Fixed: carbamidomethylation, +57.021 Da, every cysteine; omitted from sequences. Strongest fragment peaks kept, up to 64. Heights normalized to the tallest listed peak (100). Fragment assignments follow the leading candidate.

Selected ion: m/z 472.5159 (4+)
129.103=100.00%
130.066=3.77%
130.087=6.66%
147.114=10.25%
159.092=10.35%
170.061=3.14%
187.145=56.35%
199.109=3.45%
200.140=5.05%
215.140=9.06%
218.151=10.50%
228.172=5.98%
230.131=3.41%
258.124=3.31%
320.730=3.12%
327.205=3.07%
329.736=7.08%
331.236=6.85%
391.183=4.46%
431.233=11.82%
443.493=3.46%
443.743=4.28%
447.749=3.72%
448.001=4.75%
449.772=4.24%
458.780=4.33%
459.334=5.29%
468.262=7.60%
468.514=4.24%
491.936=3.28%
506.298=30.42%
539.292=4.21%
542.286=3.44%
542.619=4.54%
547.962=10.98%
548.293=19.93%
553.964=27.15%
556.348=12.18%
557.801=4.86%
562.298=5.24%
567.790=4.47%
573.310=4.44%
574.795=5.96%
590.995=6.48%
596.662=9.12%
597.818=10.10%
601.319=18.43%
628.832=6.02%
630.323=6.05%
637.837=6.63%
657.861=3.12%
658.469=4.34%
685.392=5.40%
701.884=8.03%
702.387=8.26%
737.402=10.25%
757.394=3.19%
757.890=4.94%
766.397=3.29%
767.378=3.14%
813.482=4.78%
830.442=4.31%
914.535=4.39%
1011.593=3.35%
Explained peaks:
- 129.103: y1-H2O+
- 553.964: y14+++
- 218.151: y2+
- 159.092: immonium W
- 147.114: y1+
- 737.402: y13++
- 596.662: y15+++
- 702.387: y12++ 13C
- 701.884: y12++
- 468.262: y12+++
- 329.736: y6++
- 331.236: y3+
- 130.087: y1-NH3+
- 637.837: y11++
- 628.832: y11-H2O++
- 228.172: b2+
- 459.334: y4+
- 200.140: y2-H2O+
- 448.001: y15++++ 13C
- 573.310: y10++
- 658.469: y6+
- 458.780: y8++
- 830.442: y14++
- 449.772: y8-H2O++
- 447.749: y15++++
- 491.936: y13+++
Possible sequences:
* VKWAKENDEEAKKIAK, 0.99
Modifications: none | Elemental formula: C84H139N23O26 | Precursor error: +4.4 ppm | Explained intensity: 49% | Bonds covered: 12 of 15 | Species: Homo sapiens | Measured neutral mass: 1886.034 Da

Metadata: The sample under study is from Homo sapiens. enzyme=trypsin. For these spectra the fragmentation method was HCD.